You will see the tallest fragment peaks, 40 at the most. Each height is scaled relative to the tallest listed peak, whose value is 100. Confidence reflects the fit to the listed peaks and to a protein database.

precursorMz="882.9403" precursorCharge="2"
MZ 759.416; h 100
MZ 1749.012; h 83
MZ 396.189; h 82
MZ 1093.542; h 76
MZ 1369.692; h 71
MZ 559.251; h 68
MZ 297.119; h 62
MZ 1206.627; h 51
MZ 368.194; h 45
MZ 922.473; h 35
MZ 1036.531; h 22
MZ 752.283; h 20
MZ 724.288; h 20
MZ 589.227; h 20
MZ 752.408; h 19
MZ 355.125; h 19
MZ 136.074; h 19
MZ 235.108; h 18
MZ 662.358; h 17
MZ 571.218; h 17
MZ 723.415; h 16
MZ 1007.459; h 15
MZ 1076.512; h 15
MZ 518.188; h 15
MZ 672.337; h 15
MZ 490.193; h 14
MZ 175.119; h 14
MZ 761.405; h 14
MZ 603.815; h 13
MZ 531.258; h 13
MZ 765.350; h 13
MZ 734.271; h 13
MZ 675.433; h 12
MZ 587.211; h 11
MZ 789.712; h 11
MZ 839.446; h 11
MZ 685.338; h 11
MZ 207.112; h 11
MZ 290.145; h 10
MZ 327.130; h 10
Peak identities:
175.12 → y1 +R
290.15 → y2 +D
662.36 → y5 +PFK
759.42 → y6 +P
922.47 → y7 +Y
1036.53 → y8 +N
1093.54 → y9 +G
1206.63 → y10 +L
603.82 → y10++
1369.69 → y11 +Y
297.12 → b3 +[-17.0265]-QGQ
396.19 → b4 +V
559.25 → b5 +Y
672.34 → b6 +L
1076.51 → y9-NH3
368.19 → a4
531.26 → a5
136.07 → imm Y
Leading candidate: [-17.0265]-QGQVYLGNYPPFKDR 0.99
Chemical formula: C82H117N21O23
Error: +1.7 ppm
Explained intensity: 65%
Species: Homo sapiens
Neutral mass: 1763.866 Da
Order taken from the database: Q1-Q3, P11-K13

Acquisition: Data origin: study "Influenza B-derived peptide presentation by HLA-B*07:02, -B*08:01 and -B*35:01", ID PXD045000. The sample was prepared from Homo sapiens. The peptides were analyzed without enzymatic digestion. Instrument of acquisition: Q Exactive.